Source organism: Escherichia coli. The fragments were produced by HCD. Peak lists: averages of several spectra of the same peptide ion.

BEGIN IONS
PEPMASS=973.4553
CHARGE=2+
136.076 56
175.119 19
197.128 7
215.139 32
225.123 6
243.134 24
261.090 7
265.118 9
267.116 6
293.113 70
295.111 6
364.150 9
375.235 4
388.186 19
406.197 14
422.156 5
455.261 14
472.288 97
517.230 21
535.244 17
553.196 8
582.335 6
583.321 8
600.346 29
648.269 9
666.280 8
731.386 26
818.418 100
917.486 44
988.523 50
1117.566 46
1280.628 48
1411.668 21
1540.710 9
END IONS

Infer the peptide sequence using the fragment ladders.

For precursor m/z 973.4553 and charge 2+: neutral mass 1944.896 Da.

Reading from the C-terminal end, the y series starts at water plus a proton (19.018):
y1 175.119: +156.101 = R
y3 375.235: +200.116 = a gap, perhaps L/I + S, or T + V
y4 472.288: +97.053 = P
y5 600.346: +128.058 = Q
y6 731.386: +131.040 = M
y7 818.418: +87.032 = S
y8 917.486: +99.068 = V
y9 988.523: +71.037 = A
y10 1117.566: +129.043 = E
y11 1280.628: +163.062 = Y
y12 1411.668: +131.040 = M
y13 1540.710: +129.042 = E
Last y ion to MH+: 405.19 = a gap, not read here

The b ladder begins at 1.007 (a proton) and is read from the N-terminus:
b2 243.134: +242.127 = a gap, perhaps E + L/I, or K + N
b3 406.197: +163.063 = Y
b4 535.244: +129.047 = E
b5 666.280: +131.036 = M

What the steps support is [gap 242.127]YEMYEAVSMQP[gap 200.116]R; they leave the rest open.

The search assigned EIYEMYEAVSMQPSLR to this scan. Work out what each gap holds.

242.127 Da is EI, whose residues add up to 242.127.
200.116 Da is SL, whose residues add up to 200.116.
Total: 1944.896 Da calculated, 1944.896 Da from the precursor.

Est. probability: 99%
Fragment ions: 175.119 -> y1 +R, 375.235 -> y3 +SL, 472.288 -> y4 +P, 600.346 -> y5 +Q, 731.386 -> y6 +M, 818.418 -> y7 +S, 917.486 -> y8 +V, 988.523 -> y9 +A, 1117.566 -> y10 +E, 1280.628 -> y11 +Y, 1411.668 -> y12 +M, 1540.710 -> y13 +E, 243.134 -> b2 +EI, 406.197 -> b3 +Y, 535.244 -> b4 +E, 666.280 -> b5 +M, 455.261 -> y4-NH3, 582.335 -> y5-H2O, 583.321 -> y5-NH3, 225.123 -> b2-H2O, 388.186 -> b3-H2O, 517.230 -> b4-H2O, 648.269 -> b5-H2O, 215.139 -> a2, 261.090 -> EM internal, 265.118 -> YE-CO internal, 267.116 -> MY-CO internal, 293.113 -> YE internal, 295.111 -> MY internal, 364.150 -> YEA internal, 553.196 -> EMYE internal, 136.076 -> imm(Y)